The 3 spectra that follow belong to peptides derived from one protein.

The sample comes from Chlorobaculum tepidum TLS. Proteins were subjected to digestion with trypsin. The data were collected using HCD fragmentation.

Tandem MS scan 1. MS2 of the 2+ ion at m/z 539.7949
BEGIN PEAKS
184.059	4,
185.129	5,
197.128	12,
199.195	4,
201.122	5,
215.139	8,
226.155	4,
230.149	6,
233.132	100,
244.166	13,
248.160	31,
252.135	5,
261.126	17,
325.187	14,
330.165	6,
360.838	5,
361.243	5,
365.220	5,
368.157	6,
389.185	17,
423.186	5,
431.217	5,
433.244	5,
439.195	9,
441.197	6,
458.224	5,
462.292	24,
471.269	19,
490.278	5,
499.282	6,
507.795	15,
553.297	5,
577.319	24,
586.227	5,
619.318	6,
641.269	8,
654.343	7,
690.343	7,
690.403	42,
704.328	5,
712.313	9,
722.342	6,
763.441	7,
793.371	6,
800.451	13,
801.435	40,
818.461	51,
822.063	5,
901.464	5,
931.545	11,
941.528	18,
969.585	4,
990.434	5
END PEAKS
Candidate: M[+15.9949]IQLDTLTK 0.99
Peaks accounted for:
  197.13 b2-CH4SO
  215.14 int TL
  230.15 y2-H2O
  233.13 a2
  248.16 y2
  261.13 b2
  325.19 b3-CH4SO
  330.17 int LDT
  361.24 y3
  389.19 b3
  431.22 int DTLT
  458.22 int QLDT
  462.29 y4
  507.80 p-CH4SO^2
  553.30 b5-CH4SO
  577.32 y5
  654.34 b6-CH4SO
  690.40 y6
  800.45 y7-H2O
  801.44 y7-NH3
  818.46 y7
  931.55 y8

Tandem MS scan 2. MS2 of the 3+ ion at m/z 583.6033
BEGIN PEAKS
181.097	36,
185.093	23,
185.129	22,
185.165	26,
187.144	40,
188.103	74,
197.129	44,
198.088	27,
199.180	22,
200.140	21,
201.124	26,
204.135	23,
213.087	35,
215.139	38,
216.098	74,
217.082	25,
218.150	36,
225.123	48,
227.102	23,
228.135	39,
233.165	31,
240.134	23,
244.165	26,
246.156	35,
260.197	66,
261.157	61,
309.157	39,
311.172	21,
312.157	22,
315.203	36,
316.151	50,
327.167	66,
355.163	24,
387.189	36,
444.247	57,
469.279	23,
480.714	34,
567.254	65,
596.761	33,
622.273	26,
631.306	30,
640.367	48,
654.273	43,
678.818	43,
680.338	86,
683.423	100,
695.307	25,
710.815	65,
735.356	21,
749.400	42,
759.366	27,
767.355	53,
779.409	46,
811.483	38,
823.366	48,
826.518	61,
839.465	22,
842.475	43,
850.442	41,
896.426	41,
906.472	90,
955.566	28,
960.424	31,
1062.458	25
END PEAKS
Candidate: NTLLDMTHQAM[+15.9949]SEGGK 0.99
Peaks accounted for:
  188.10 a2
  198.09 b2-H2O
  204.14 y2
  216.10 b2
  261.16 y3
  311.17 b3-H2O
  312.16 b3-NH3
  480.71 y9^2
  596.76 y11^2
  622.27 y12-CH4SO^2
  631.31 y7-CH4SO
  654.27 y12^2
  678.82 y13-CH4SO^2
  695.31 y7
  710.82 y13^2
  735.36 y14-CH4SO^2
  759.37 y8-CH4SO
  767.36 y14^2
  823.37 y8
  896.43 y9-CH4SO
  960.42 y9

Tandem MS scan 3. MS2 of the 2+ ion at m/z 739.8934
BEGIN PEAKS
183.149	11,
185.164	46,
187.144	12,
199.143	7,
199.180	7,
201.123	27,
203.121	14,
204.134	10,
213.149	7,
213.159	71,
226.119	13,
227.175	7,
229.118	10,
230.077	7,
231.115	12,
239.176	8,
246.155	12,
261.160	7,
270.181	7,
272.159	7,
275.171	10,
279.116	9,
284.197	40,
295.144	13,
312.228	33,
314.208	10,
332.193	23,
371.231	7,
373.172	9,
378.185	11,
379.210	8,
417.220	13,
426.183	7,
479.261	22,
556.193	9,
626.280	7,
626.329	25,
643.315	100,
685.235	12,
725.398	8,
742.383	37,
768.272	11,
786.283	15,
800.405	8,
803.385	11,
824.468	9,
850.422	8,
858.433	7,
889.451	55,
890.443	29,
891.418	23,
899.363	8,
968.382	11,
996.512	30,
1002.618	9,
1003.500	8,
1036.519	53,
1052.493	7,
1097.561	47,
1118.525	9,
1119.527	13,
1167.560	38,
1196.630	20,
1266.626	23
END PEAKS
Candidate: LVVMFFVPENQR 0.99
Peaks accounted for:
  185.16 a2
  199.14 int VV
  203.12 int VM-CO
  213.16 b2
  231.12 int VM
  279.12 int MF
  295.14 int FF
  312.23 b3
  378.19 int VMF
  417.22 y3
  426.18 int MFF
  643.32 y5
  742.38 y6
  889.45 y7
  1036.52 y8
  1167.56 y9
  1266.63 y10
Probably co-isolated: LGIVTGDVVFFGAGK/2 at m/z 740.41, with y2 204.13, y3 275.17, b3 284.20, y4 332.19, y5 479.26, y6 626.33, y7 725.40, y8 824.47, y10 996.51, y11 1097.56, y12 1196.63

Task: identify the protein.
PTS system, IIA component (CT0629, Q8KEQ6).

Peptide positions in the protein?
LVVMFFVPENQR (100-111), NTLLDMTHQAMSEGGK (145-160), MIQLDTLTK (166-174).

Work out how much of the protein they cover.
That is 37 of 271 residues, so 14%.